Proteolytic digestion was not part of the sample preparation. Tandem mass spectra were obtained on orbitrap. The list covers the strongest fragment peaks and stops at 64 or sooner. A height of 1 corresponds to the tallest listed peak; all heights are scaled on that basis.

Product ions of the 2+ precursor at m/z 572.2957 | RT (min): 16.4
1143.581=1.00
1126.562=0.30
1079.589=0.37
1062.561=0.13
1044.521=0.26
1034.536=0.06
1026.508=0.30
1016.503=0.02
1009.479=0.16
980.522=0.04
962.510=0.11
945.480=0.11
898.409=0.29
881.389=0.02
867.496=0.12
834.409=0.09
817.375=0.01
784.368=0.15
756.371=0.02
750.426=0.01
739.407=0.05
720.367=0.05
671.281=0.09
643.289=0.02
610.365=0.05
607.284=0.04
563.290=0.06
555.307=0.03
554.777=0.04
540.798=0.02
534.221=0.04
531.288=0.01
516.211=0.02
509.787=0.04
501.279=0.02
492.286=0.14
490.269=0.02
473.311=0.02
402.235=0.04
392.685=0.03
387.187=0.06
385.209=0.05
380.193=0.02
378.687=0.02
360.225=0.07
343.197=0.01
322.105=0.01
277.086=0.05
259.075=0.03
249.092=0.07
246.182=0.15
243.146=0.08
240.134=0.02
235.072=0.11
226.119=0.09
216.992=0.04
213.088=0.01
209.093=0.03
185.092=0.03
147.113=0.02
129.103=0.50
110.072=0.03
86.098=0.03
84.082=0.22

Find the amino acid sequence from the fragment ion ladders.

The uncharged mass of the precursor at m/z 572.2957 (2+) is 1142.577 Da.

Reading the y ions from the C-terminus, with water plus a proton (19.018) as the start:
y2 246.182: +227.164 = tentatively K + V, order unknown
y3 360.225: +114.043 = N
y4 473.311: +113.086 = L/I
y5 610.365: +137.054 = H
y6 739.407: +129.042 = E
y7 867.496: +128.089 = K
Final y -> MH+: 276.09 = tentatively E + M(+15.99), order unknown

b ladder as read from the N-terminus, with a proton (1.007) as the base:
b2 277.086: +276.079 = tentatively E + M(+15.99), order unknown
b4 534.221: +257.135 = tentatively A + W, or E + K, or R + T, order unknown
b5 671.281: +137.060 = H
b6 784.368: +113.087 = L/I
b7 898.409: +114.041 = N
b8 1026.508: +128.099 = K
The gap from the last b ion to the whole peptide (MH+, less water) is 99.07, which corresponds to V

Together the steps give {276.079}KEHLNKV, with each open stretch written as its mass. L stands for leucine or isoleucine, which have the same mass.

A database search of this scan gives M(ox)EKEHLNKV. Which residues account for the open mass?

Gap 276.079 -> M(ox)E (276.078)
The peptide's calculated mass is 1142.575 Da.

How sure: very high
Peak annotations:
imm. K-NH3	84.082
imm. L/I	86.098
imm. H	110.072
b2-CH4SO	213.088
y2	246.182
a2	249.092
b2-H2O	259.075
b2	277.086
y3-NH3	343.197
y3	360.225
internal EHL	380.193
internal EKE	387.187
b6++	392.685
y4	473.311
y8-NH3++	490.269
b4-H2O	516.211
b4	534.221
parent-H2O++	563.290
b5-CH4SO	607.284
y5	610.365
a5	643.289
b5	671.281
b6-CH4SO	720.367
y6	739.407
a6	756.371
b6	784.368
b7-CH4SO	834.409
y7	867.496
b7-NH3	881.389
b7	898.409
b8-CH4SO	962.510
b8-NH3	1009.479
b8	1026.508
parent	1143.581